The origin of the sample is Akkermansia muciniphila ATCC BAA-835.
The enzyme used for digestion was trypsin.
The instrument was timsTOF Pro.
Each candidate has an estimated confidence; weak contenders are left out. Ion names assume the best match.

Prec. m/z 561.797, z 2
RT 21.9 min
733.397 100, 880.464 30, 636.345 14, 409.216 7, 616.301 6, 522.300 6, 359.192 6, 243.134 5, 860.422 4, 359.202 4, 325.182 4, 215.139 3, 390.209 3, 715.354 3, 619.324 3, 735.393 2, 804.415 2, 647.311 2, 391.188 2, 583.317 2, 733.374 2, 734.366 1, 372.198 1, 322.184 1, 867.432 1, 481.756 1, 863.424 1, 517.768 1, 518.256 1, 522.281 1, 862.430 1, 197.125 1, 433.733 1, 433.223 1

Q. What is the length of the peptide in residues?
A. Residues: 9.

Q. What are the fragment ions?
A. 215.139 a2, 243.134 b2, 322.184 y2, 372.198 b3-H2O, 390.209 b3, 409.216 y3, 522.300 y4, 619.324 y5-NH3, 636.345 y5, 733.397 y6, 880.464 y7

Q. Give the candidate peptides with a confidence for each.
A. ELFPNLSFR (99%)